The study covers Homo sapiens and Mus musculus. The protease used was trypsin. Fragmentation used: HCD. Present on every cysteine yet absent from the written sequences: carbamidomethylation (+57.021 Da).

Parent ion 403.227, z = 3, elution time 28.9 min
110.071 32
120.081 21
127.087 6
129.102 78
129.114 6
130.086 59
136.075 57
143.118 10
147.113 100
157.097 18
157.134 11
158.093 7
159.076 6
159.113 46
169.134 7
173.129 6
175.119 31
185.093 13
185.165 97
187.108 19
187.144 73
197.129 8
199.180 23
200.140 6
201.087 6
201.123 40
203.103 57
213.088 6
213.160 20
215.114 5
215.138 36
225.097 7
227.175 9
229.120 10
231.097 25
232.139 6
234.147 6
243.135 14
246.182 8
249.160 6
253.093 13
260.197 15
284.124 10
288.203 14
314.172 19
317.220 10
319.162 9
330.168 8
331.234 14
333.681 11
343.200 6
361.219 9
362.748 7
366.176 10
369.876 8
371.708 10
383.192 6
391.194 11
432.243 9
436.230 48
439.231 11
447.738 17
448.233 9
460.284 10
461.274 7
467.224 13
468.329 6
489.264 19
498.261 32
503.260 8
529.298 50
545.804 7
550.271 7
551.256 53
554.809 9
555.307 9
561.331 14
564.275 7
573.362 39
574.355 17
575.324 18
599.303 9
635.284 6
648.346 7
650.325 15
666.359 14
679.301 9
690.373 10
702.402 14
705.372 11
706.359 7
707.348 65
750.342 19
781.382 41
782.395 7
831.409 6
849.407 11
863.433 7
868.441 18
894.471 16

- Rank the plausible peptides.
    VLTLDHPDAVK: near certain, 99%

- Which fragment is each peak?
  * 147.11 = y1 +K
* 246.18 = y2 +V
* 317.22 = y3 +A
* 159.11 = y3^2
* 432.24 = y4 +D
* 529.30 = y5 +P
* 666.36 = y6 +H
* 333.68 = y6^2
* 781.38 = y7 +D
* 391.19 = y7^2
* 894.47 = y8 +L
* 447.74 = y8^2
* 498.26 = y9^2 +T
* 554.81 = y10^2 +L
* 213.16 = b2 +VL
* 129.10 = y1-H2O
* 130.09 = y1-NH3
* 648.35 = y6-H2O
* 439.23 = y8-NH3^2
* 489.26 = y9-H2O^2
* 545.80 = y10-H2O^2
* 185.17 = a2
* 284.12 = internal PDA
* 330.17 = internal TLD
* 366.18 = internal LDH
* 383.19 = internal PDAV
* 467.22 = internal TLDH
* 110.07 = imm. H
* 555.31 = y10^2 M+1